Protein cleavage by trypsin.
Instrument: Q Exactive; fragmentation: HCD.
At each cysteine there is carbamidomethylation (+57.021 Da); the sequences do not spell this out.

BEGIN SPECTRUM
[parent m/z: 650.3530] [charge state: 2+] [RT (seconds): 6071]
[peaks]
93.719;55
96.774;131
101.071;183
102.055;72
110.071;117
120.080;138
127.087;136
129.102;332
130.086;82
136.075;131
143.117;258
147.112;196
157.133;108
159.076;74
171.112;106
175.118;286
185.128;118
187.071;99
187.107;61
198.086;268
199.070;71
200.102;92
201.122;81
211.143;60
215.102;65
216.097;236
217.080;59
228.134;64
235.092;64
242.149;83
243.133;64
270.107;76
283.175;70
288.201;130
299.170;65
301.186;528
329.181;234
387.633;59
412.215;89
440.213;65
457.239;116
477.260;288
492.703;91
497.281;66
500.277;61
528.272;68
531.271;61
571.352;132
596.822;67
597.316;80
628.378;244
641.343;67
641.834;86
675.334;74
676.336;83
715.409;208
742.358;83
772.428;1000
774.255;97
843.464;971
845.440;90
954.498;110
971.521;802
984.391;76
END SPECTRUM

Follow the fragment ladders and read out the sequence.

For precursor m/z 650.3530 and charge 2+: neutral mass 1298.691 Da.

For the y series, read from the C-terminus and start from water plus a proton (19.018):
y1 175.118: +156.100 = R
y2 288.201: +113.083 = L/I
y(n) 571.352: +283.151 = tentatively P + W, order unknown
y(n) 628.378: +57.026 = G
y(n) 715.409: +87.031 = S
y(n) 772.428: +57.019 = G
y(n) 843.464: +71.036 = A
y(n) 971.521: +128.057 = Q
From the end of the y ladder to the whole peptide (MH+): 328.18 = a gap, left open

b series, N-terminal end first, starting from the mass of a proton (1.007):
b2 159.076: +158.069 = tentatively A + S, or G + T, order unknown
b3 216.097: +57.021 = G
b4 329.181: +113.084 = L/I
b5 457.239: +128.058 = Q
b6 528.272: +71.033 = A

What the steps support is [158.069 Da]GLQAGSG[283.151 Da]LR; they leave the rest open. L = Leu or Ile.

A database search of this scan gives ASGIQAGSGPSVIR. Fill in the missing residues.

- AS: calculated 158.069, observed 158.069
- PSV: calculated 283.153, observed 283.151
Its calculated mass is 1298.694 Da, and the precursor gives 1298.691.

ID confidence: 99%
Assignments:
175.118 y1
288.201 y2
571.352 y5
628.378 y6
715.409 y7
772.428 y8
843.464 y9
971.521 y10
159.076 b2
216.097 b3
329.181 b4
457.239 b5
528.272 b6
954.498 y10-NH3
477.260 y10-H2O^2
198.086 b3-H2O
440.213 b5-NH3
301.186 a4
500.277 a6
641.343 prec-H2O^2
641.834 prec-NH3^2
143.117 GI-CO internal
171.112 GI internal
187.107 SV internal
200.102 QA internal
242.149 IQ internal
299.170 GIQ internal
101.071 immonium Q